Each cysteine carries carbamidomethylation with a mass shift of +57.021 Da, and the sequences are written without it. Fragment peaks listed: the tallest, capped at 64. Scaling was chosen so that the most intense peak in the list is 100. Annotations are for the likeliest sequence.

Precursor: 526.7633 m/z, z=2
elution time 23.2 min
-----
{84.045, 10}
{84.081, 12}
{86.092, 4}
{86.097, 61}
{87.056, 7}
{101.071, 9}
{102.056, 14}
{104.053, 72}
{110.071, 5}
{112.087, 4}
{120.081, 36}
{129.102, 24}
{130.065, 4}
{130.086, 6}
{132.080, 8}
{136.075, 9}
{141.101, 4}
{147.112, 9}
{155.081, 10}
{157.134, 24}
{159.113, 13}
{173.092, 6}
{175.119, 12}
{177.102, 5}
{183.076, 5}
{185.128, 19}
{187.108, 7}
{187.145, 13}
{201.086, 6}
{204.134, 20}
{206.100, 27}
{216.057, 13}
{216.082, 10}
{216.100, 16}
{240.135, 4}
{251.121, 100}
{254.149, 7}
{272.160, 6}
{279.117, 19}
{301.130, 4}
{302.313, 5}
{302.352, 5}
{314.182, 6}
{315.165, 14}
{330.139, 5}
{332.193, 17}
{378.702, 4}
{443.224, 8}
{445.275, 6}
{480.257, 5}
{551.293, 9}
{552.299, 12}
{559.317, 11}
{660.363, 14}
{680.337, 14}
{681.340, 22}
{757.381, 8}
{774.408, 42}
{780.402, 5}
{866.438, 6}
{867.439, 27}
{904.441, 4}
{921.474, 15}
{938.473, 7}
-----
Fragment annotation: y1 +K (147.112) | y2 +G (204.134) | y3 +Q (332.193) | y4 +I (445.275) | y5 +N (559.317) | y6 +T (660.363) | y7 +N (774.408) | y8 +F (921.474) | b2 +MF (279.117) | y1-H2O (129.102) | y1-NH3 (130.086) | y2-NH3 (187.108) | y3-H2O (314.182) | y3-NH3 (315.165) | y7-NH3 (757.381) | y7-H2O^2+ (378.702) | y8-NH3 (904.441) | a2 (251.121) | internal NTN (330.139) | internal NTNI (443.224) | Q-NH3 immonium (84.045) | K-NH3 immonium (84.081) | L/I immonium (86.097) | N immonium (87.056) | Q immonium (101.071) | M immonium (104.053) | F immonium (120.081)
Ranked matches:
- MFNTNIQGK [99%]
Chemical formula: C45H73N13O14S; Precursor mass error: -0.0 ppm; Bond coverage: 8 of 8; Taxon: Giardia duodenalis; Observed mass: 1051.512 Da
Probable second peptide in the scan: LASVEAAYAR [z=2] - y1 (175.119) | b2 (185.128) | b3 (272.160) | y4 (480.257) | y5 (551.293) | y6 (680.337) | y8 (866.438)

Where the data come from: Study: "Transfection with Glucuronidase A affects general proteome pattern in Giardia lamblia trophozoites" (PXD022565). Sample species: Giardia duodenalis assemblage B. Proteins were subjected to digestion with trypsin. Tandem mass spectra were obtained on Q Exactive HF by means of HCD fragmentation.